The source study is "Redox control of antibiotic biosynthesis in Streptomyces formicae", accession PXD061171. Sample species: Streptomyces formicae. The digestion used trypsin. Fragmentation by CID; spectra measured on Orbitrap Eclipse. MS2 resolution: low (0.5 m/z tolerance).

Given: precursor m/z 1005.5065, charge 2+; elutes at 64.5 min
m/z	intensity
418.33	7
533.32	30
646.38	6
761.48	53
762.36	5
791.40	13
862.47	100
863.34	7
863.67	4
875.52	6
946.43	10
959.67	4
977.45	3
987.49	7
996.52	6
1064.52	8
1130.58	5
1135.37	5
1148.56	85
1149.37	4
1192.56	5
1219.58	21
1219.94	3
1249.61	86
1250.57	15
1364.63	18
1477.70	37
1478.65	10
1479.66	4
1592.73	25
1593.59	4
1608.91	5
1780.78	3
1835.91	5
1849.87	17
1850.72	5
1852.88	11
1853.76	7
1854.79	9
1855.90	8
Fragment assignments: 791.40 [y6], 862.47 [y7], 977.45 [y8], 1064.52 [y9], 1192.56 [y11], 1249.61 [y12], 1364.63 [y13], 1477.70 [y14], 1592.73 [y15], 418.33 [b1], 533.32 [b2], 646.38 [b3], 761.48 [b4], 875.52 [b6], 946.43 [b7], 1148.56 [b9], 1219.58 [b10], 1608.91 [b13], 1835.91 [b15], 1130.58 [b9-H2O], 996.52 [precursor-H2O 2+], 762.36 [b4 isotope], 863.34 [y7 isotope], 1149.37 [b9 isotope], 1250.57 [y12 isotope], 1478.65 [y14 isotope], 1593.59 [y15 isotope]
Best hit: [TMTpro]-IDIDGGASDAPYEQVR
ID confidence: almost certain, 99%
Modified residues: a TMTpro tag on the N-terminus | Elemental formula: C80[13C]7H137N21[15N]2O31 | Calculated mass: 2009.0026 Da | Mass error: -2.1 ppm | Bonds covered: 12 of 15 | From protein: Transcriptional regulator, GntR family (KY5_1603c, A0A291Q4H2) | Location: 5-20 | Order taken from the database: P11-E13, Q14-V15